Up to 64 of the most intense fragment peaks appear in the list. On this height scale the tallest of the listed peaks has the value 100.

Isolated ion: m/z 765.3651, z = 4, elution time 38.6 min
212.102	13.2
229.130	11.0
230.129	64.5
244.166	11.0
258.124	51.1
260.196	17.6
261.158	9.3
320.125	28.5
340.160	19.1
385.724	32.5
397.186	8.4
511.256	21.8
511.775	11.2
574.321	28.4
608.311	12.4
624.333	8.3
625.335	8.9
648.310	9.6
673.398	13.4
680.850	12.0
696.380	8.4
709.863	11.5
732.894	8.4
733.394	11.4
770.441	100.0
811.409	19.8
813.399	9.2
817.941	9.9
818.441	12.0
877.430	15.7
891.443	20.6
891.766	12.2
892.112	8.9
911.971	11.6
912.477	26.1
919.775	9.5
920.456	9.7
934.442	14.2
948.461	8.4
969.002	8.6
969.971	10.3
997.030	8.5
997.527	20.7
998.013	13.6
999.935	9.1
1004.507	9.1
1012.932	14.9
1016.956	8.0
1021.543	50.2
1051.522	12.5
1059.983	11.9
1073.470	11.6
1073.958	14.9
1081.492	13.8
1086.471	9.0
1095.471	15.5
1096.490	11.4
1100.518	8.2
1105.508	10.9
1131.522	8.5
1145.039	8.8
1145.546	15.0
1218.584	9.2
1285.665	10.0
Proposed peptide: AWEGNYLASKPDTPQTSGTFVPVANELK plus a calcium ion in place of two protons (+37.947 Da), site not determined - 0.40
Assignments: {"y2 +LK": 260.196, "y5 +ANE": 574.321, "y6 +V": 673.398, "y7 +P": 770.441, "y7^2": 385.724, "y18^2": 969.971, "y25^3": 891.443, "y26^3 +E": 934.442, "b2 +AW": 258.124, "b20^2": 1095.471, "b19-H2O^2": 1012.932, "b20-H2O^2": 1086.471, "a2": 230.129, "internal PVANEL": 624.333}

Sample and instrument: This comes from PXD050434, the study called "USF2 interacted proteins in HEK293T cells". Source species: Homo sapiens. Sample details: strain: HEK293T; material: cells; genotype: overexpression of GFP-USF2; treatment: GFP-Trap pull-down (bait GFP-USF2); extract: GFP-Trap eluate. Enzymatic digestion was performed using trypsin. Spectra from Orbitrap Exploris 240, fragmentation method HCD.